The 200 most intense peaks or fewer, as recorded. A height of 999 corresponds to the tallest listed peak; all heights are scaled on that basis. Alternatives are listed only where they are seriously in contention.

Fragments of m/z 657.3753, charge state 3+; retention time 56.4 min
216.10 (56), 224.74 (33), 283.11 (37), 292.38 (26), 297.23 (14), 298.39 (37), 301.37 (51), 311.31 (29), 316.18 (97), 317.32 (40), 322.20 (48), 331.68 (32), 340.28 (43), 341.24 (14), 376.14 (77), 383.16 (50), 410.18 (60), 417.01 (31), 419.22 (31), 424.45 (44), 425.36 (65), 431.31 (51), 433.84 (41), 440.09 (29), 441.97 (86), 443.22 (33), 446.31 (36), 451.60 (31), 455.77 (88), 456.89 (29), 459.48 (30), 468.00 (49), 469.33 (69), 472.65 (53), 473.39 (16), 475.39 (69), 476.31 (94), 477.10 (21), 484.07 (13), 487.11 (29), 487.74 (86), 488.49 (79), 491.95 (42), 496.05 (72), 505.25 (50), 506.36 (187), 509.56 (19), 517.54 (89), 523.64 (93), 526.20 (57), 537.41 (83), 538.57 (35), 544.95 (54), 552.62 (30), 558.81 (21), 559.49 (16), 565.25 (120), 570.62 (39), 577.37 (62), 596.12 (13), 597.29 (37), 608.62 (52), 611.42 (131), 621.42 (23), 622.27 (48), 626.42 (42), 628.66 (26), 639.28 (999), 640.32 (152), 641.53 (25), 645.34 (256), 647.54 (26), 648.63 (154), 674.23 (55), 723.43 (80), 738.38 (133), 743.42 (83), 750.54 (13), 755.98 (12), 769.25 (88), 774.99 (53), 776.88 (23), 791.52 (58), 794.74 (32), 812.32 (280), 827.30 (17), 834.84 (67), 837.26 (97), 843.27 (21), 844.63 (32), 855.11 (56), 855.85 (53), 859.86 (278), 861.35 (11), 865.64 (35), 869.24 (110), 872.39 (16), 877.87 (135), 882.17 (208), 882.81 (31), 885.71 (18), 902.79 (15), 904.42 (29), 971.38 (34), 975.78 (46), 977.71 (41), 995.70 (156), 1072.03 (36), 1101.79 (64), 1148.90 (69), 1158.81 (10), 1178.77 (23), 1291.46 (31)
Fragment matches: 904.42 y8, 877.87 y16 2+, 769.25 b7, 882.17 b8 +I, 995.70 b9 +L, 812.32 b15 2+, 639.28 b6-NH3, 859.86 b16-H2O 2+, 640.32 b6-NH3 13C
Interpretation: NTTELPIILAEDSILLSK, probability 98%
Mods: none
Chemical formula: C88H152N20O30
Precursor error: +2.9 ppm
Matched intensity: 30%
Bonds covered: 6 of 17
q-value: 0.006
Taxon: Anaerotignum neopropionicum
Order not fixed by the main ion series: N1-T2, T3-I7, E11-L15, L16-K18

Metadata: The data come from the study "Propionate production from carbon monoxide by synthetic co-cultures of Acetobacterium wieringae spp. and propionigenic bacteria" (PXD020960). Organisms in this study: Acetobacterium wieringae and Anaerotignum neopropionicum DSM 3847. The protease used was trypsin. Instrument: LTQ Orbitrap, CID. Fragment m/z values are accurate only to about 0.5.